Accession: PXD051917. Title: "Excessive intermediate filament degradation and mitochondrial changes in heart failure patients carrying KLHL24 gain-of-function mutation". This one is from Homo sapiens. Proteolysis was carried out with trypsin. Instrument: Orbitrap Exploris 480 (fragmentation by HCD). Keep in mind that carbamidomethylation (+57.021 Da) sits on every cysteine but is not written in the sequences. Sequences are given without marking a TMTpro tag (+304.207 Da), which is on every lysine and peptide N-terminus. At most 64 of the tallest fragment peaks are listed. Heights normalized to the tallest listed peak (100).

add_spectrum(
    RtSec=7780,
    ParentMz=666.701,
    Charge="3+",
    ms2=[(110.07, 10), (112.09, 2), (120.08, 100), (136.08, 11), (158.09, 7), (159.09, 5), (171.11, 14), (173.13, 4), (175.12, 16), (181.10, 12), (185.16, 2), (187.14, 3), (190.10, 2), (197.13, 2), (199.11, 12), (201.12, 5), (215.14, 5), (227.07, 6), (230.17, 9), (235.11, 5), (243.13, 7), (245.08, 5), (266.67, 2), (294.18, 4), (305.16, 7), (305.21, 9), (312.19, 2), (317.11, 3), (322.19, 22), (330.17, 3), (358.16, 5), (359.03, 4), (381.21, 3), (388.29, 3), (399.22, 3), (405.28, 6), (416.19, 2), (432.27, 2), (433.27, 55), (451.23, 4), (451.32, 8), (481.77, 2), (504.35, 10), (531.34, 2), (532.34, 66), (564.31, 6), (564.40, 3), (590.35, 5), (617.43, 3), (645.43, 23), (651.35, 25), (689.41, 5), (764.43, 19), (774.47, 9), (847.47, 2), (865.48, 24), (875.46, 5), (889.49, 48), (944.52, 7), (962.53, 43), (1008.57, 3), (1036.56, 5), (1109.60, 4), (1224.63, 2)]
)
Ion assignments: 175.12: y1 | 322.19: y2 | 451.23: y3 | 564.31: y4 | 651.35: y5 | 764.43: y6 | 865.48: y7 | 962.53: y8 | 481.77: y8^2 | 1109.60: y9 | 1224.63: y10 | 433.27: b1 | 532.34: b2 | 645.43: b3 | 774.47: b4 | 889.49: b5 | 1036.56: b6 | 158.09: y1-NH3 | 305.16: y2-NH3 | 847.47: y7-H2O | 944.52: y8-H2O | 405.28: a1 | 504.35: a2 | 617.43: a3 | 1008.57: a6 | 171.11: PT-CO internal | 173.13: IS-CO internal | 181.10: PT-H2O internal | 187.14: TI-CO internal | 197.13: TI-H2O internal | 199.11: PT internal | 201.12: IS internal | 215.14: TI internal | 227.07: ED-H2O internal | 243.13: LE internal | 245.08: ED internal | 294.18: PTI-H2O internal | 312.19: PTI internal | 330.17: SLE internal | 358.16: LED internal | 399.22: PTIS internal | 112.09: immonium R-NH3 | 120.08: immonium F | 305.21: intact tag
Candidate: QVLEDFPTISLEFR [secure, 99%]
PTMs: only the fixed ones | Intensity explained: 87% | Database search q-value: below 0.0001 | Protein: Squalene synthase (FDFT1, P37268) | Organism: Homo sapiens | Neutral mass: 1997.081 Da